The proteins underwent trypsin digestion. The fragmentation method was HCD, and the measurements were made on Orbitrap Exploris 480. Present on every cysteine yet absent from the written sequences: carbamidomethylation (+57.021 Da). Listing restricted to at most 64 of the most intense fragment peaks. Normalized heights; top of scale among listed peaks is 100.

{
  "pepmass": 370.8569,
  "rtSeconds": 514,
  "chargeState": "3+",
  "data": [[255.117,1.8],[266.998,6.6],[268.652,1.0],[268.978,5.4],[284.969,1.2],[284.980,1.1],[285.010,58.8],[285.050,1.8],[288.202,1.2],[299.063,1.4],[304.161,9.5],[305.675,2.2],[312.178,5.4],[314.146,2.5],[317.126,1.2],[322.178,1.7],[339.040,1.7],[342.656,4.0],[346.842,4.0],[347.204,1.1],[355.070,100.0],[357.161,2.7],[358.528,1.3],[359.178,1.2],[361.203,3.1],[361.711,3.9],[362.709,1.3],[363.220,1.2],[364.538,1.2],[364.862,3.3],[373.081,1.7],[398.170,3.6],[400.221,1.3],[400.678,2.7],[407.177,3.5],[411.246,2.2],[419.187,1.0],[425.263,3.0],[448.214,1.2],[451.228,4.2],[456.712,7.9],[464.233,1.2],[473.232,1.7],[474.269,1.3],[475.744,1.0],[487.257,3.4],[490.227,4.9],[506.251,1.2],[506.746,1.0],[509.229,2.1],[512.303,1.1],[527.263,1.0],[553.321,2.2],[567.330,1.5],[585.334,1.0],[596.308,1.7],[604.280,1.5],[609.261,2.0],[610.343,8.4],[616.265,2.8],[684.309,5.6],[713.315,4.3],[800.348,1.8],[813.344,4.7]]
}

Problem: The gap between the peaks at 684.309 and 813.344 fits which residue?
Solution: Measured gap 129.035 versus residue mass 129.043: a match to glutamate (E).

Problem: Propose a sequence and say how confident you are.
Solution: VVVEGHADER - firm

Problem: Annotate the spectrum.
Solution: {"304.16": "y2", "314.15": "y5^2+", "342.66": "y6^2+", "398.17": "y7-H2O^2+", "407.18": "y7^2+", "419.19": "y3", "456.71": "y8^2+", "490.23": "y4", "506.25": "y9^2+", "684.31": "y6", "813.34": "y7"}